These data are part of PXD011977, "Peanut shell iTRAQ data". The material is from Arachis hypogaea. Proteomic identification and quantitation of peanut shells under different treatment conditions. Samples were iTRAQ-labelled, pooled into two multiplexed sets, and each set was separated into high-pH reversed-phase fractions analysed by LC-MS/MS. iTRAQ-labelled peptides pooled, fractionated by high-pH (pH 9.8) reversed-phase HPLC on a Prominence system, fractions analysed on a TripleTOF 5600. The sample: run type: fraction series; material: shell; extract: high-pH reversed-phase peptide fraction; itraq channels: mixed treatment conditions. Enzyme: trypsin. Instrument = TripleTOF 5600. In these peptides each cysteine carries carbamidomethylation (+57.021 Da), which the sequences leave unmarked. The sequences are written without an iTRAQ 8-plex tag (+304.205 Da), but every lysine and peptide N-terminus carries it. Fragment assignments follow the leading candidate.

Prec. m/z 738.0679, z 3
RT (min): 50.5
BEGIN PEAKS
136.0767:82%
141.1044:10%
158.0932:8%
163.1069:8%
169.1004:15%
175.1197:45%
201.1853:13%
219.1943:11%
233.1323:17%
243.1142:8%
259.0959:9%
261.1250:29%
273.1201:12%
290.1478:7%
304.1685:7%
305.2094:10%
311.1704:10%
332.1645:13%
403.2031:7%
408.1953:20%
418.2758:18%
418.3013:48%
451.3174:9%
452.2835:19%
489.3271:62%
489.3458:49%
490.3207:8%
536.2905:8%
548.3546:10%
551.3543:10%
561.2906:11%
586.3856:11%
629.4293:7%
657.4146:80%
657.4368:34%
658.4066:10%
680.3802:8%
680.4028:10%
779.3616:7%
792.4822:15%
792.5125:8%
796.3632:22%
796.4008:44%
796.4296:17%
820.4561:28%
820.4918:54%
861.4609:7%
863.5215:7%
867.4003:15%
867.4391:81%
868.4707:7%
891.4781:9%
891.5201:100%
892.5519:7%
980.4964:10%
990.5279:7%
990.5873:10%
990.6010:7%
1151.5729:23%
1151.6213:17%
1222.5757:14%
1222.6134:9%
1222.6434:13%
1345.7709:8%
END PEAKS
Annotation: y1 175.1197, y2 290.1478, y4 536.2905, y6 796.4008, y7 867.4391, y10 1151.5729, y11 1222.6134, b1 418.3013, b2 489.3271, b3 586.3856, b4 657.4146, b5 820.4918, b6 891.5201, b7 990.5873, b11 1345.7709, y1-NH3 158.0932, y2-NH3 273.1201, y6-NH3 779.3616, a4 629.4293, PY internal 261.1250, imm(Y) 136.0767, intact tag 305.2094
Possible sequences:
* LAPAYAVAGNIAPYFVDR: 0.99
PTMs: only the fixed ones; Calculated monoisotopic mass: 2211.1995 Da; Neutral mass: 2211.182 Da; Residues the ladder does not order: G9-I11, P13-Y14, F15-V16